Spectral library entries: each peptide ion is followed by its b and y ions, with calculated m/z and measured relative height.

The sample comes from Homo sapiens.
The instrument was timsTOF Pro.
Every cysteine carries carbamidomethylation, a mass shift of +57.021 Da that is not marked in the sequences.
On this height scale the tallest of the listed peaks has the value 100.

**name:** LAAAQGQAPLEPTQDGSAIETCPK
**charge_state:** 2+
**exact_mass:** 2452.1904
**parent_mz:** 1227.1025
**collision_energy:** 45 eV
mz	norm. int.	Annotation
256.166	31	b3+
404.196	88	y3+
455.261	90	b5+
505.244	22	y4+
512.283	32	b6+
634.286	87	y5+
640.341	59	b7+
711.378	100	b8+
747.371	47	y6+
808.431	54	b9+
818.408	23	y7+
921.515	9	b10+
962.461	17	y9+
1050.558	23	b11+
1077.488	8	y10+
1306.594	10	y12+
1403.647	44	y13+
1532.690	13	y14+

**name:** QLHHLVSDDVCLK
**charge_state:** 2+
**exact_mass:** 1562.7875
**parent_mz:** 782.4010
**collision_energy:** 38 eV
mz	norm. int.	Annotation
242.150	100	b2+
420.228	73	y3+
516.268	54	b4+
519.296	62	y4+
629.352	45	b5+
634.323	27	y5+
836.382	82	y7+
935.450	48	y8+
1045.506	67	b9+
1048.534	22	y9+
1185.593	42	y10+

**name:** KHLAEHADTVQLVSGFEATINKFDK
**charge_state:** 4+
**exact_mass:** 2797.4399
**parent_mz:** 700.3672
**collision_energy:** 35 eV
mz	norm. int.	Annotation
262.140	44	y2+
290.166	42	b5++
326.177	34	y5++
379.245	38	b3+
394.214	54	b7++
409.208	78	y3+
451.728	66	b8++
502.251	64	b9++
533.282	74	y9++
551.786	20	b10++
606.817	9	y10++
615.815	85	b11++
651.346	89	y5+
672.357	37	b12++
678.843	63	y12++
716.384	45	b6+
721.891	100	b13++
728.378	50	y13++
764.430	54	y6+
765.407	47	b14++
784.920	49	y14++
787.421	36	b7+
865.478	11	y7+
867.452	44	b16++
902.448	35	b8+
936.515	58	y8+
967.492	55	b18++
1003.496	30	b9+
1065.557	35	y9+
1074.558	22	b20++
1102.564	49	b10+
1230.623	11	b11+
1269.647	25	y11+
1343.707	22	b12+
1356.679	23	y12+

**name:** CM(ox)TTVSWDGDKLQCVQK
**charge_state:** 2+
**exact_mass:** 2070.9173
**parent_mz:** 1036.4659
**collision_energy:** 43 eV
mz	norm. int.	Annotation
275.171	28	y2+
308.073	67	b2+
409.121	37	b3+
510.169	17	b4+
534.270	100	y4+
609.237	33	b5+
662.329	16	y5+
696.269	9	b6+
775.413	22	y6+
997.375	21	b8+
1075.556	45	y9+
1190.583	8	y10+
1297.519	24	b11+
1463.695	9	y12+
1698.692	38	b14+